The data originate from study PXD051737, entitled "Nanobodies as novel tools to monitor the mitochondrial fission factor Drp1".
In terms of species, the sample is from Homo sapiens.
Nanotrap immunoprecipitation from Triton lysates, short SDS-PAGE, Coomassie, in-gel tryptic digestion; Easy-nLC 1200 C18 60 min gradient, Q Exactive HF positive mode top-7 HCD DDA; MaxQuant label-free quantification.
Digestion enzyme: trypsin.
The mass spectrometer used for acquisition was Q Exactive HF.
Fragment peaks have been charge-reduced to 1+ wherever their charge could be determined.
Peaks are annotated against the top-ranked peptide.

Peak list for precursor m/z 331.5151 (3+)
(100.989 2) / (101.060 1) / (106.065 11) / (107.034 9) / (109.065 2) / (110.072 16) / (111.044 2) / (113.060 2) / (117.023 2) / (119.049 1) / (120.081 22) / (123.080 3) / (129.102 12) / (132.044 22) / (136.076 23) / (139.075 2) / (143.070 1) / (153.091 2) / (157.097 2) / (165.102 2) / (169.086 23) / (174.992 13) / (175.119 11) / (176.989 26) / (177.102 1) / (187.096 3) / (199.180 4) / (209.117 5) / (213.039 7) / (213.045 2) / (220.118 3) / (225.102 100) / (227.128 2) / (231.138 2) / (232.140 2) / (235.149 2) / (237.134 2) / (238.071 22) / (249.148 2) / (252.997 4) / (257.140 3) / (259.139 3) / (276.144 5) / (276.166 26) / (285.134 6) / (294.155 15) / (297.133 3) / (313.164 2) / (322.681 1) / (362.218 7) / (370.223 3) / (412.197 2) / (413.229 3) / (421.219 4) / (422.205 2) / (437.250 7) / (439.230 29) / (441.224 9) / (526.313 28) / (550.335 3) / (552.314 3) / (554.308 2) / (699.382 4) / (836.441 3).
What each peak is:
175.119,y1 +R
276.166,y2 +T
439.230,y3 +Y
220.118,y3++
552.314,y4 +I
699.382,y5 +F
836.441,y6 +H
157.097,b2 +GV
294.155,b3 +H
441.224,b4 +F
554.308,b5 +I
259.139,y2-NH3
421.219,y3-H2O
422.205,y3-NH3
276.144,b3-H2O
129.102,a2
413.229,a4
526.313,a5
110.072,imm(H)
120.081,imm(F)
136.076,imm(Y)
Rank 1: GVHFIYTR [0.99]
Modifications: none
Molecular formula: C47H69N13O11
Theoretical neutral mass: 991.5240 Da
Error: -0.5 ppm
Bonds covered: 6 of 7
Organism: Homo sapiens
Observed mass: 991.523 Da
Termini: one end was not made by the enzyme
Residues whose order the peaks leave open: G1-V2